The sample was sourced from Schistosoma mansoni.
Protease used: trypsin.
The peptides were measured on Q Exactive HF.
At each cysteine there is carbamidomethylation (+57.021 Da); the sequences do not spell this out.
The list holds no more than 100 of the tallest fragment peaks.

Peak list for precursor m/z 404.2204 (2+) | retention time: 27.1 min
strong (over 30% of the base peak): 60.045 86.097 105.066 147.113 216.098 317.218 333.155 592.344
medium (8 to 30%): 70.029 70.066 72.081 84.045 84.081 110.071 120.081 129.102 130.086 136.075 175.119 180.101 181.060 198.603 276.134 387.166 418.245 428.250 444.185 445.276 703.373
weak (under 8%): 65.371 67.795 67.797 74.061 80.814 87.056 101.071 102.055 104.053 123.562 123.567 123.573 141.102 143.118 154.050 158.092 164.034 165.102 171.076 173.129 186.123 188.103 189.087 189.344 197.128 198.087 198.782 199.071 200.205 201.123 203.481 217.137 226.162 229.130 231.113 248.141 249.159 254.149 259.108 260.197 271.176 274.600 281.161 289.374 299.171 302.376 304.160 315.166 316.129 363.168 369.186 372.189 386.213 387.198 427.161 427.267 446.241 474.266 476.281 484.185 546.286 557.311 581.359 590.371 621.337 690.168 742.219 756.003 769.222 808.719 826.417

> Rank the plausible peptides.
SQFQGIK
Certainty: very strong
Runners-up: none in contention

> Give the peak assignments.
147.113 is y1, 260.197 is y2, 317.218 is y3, 445.276 is y4, 592.344 is y5, 216.098 is b2, 363.168 is b3, 129.102 is y1-H2O, 130.086 is y1-NH3, 427.267 is y4-H2O, 428.250 is y4-NH3, 703.373 is y6-NH3, 198.087 is b2-H2O, 199.071 is b2-NH3, 60.045 is a1, 188.103 is a2, 248.141 is internal QF-CO, 276.134 is internal QF, 299.171 is internal QGI, 333.155 is internal FQG, 446.241 is internal FQGI, 84.045 is Q-NH3 immonium, 84.081 is K-NH3 immonium, 86.097 is L/I immonium, 101.071 is Q immonium, 120.081 is F immonium

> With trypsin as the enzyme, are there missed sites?
Count: 0.

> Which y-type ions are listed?
y1, y2, y3, y4 and y5.